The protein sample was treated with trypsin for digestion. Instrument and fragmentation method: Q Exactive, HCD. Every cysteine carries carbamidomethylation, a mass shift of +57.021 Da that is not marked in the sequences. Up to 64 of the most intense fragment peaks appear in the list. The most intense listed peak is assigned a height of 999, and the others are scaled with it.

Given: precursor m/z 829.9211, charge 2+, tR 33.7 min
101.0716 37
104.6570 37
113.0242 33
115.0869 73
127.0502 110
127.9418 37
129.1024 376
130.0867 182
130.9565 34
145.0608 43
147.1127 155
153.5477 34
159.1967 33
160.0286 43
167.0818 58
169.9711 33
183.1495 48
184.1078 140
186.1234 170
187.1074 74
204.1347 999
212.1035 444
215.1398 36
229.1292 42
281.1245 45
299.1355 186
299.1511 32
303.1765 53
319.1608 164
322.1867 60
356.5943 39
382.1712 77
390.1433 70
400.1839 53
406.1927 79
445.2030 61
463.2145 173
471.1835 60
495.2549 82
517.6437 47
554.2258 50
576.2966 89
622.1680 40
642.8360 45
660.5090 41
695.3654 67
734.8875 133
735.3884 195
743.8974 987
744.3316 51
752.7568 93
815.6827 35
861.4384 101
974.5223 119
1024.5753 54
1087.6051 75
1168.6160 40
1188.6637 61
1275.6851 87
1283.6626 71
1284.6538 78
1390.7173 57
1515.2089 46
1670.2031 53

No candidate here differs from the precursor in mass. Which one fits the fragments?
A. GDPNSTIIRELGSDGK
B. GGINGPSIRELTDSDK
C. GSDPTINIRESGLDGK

Candidate A, GDPNSTIIRELGSDGK. b and y ion matches: 14 for A, 1 for B and 7 for C.

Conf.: 99%
Peak identities:
| m/z | ion |
|---|---|
| 147.1127 | y1 |
| 204.1347 | y2 |
| 319.1608 | y3 |
| 406.1927 | y4 |
| 463.2145 | y5 |
| 576.2966 | y6 |
| 861.4384 | y8 |
| 974.5223 | y9 |
| 1087.6051 | y10 |
| 1188.6637 | y11 |
| 1275.6851 | y12 |
| 695.3654 | y13²⁺ |
| 743.8974 | y14²⁺ |
| 471.1835 | b5 |
| 129.1024 | y1-H2O |
| 130.0867 | y1-NH3 |
| 186.1234 | y2-H2O |
| 187.1074 | y2-NH3 |
| 445.2030 | y5-H2O |
| 734.8875 | y14-H2O²⁺ |
| 735.3884 | y14-NH3²⁺ |
| 554.2258 | b6-H2O |
| 145.0608 | a2 |
| 184.1078 | int PN-CO |
| 212.1035 | int PN |
| 215.1398 | int TI |
| 281.1245 | int PNS-H2O |
| 299.1355 | int PNS |
| 400.1839 | int PNST |